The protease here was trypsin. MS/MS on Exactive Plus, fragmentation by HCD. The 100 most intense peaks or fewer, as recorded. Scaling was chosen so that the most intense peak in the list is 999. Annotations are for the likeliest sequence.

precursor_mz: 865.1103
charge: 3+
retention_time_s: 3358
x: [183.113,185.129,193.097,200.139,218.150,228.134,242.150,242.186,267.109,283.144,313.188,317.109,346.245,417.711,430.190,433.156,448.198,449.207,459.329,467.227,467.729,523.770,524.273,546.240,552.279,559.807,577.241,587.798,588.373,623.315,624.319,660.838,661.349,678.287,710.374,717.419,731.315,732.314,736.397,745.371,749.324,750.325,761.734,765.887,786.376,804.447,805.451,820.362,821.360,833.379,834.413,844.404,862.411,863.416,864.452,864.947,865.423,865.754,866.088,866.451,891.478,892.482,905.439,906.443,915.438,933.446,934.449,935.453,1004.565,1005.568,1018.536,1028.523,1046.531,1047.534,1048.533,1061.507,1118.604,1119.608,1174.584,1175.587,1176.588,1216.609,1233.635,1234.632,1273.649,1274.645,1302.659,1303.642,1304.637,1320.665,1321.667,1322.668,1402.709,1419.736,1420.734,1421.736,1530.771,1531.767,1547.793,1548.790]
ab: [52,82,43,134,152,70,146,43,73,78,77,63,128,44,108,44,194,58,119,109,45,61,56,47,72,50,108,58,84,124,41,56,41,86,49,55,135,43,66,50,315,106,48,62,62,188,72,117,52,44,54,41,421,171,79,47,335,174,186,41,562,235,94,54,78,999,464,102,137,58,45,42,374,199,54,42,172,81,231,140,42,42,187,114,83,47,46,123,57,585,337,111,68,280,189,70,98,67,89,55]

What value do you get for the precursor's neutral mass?
The m/z less the proton mass (1.00728), all multiplied by 3, is 2592.309 Da.

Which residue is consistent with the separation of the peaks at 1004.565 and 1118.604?
Gap: 114.039 | Match: asparagine (N) | Residue mass: 114.043

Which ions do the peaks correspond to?
internal AI: 185.129
y2-H2O: 200.139
y2: 218.150
internal QV: 228.134
internal IQ: 242.150
internal LK: 242.186
internal HE: 267.109
a2: 283.144
internal AIQ: 313.188
internal SDN: 317.109
y3: 346.245
b3-H2O: 430.190
internal SSEE: 433.156
b3: 448.198
y4: 459.329
b8++: 467.227
b8++ isotope: 467.729
b9++: 523.770
b9++ isotope: 524.273
y10++: 559.807
b4: 577.241
b10++: 587.798
y5: 588.373
y12++: 660.838
b5: 678.287
y13++: 710.374
y6: 717.419
b6-H2O: 731.315
b6-H2O isotope: 732.314
b6: 749.324
b6 isotope: 750.325
y21+++: 761.734
y14-NH3++: 765.887
b14-H2O++: 786.376
y7: 804.447
y7 isotope: 805.451
a7: 834.413
b7-H2O: 844.404
b7: 862.411
b7 isotope: 863.416
y8: 891.478
y8 isotope: 892.482
b8-H2O: 915.438
b8: 933.446
b8 isotope: 934.449
b8 2nd isotope: 935.453
y9: 1004.565
y9 isotope: 1005.568
a9: 1018.536
b9-H2O: 1028.523
b9: 1046.531
b9 isotope: 1047.534
b9 2nd isotope: 1048.533
y10: 1118.604
y10 isotope: 1119.608
b10: 1174.584
b10 isotope: 1175.587
b10 2nd isotope: 1176.588
y11-NH3: 1216.609
y11: 1233.635
y11 isotope: 1234.632
b11: 1273.649
b11 isotope: 1274.645
y12-H2O: 1302.659
y12-NH3: 1303.642
y12-NH3 isotope: 1304.637
y12: 1320.665
y12 isotope: 1321.667
y12 2nd isotope: 1322.668
y13-NH3: 1402.709
y13: 1419.736
y13 isotope: 1420.734
y13 2nd isotope: 1421.736
y14-NH3: 1530.771
y14-NH3 isotope: 1531.767
y14: 1547.793
y14 isotope: 1548.790

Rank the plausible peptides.
FYHETAIAIQVSDNLSSEELKAK (0.99)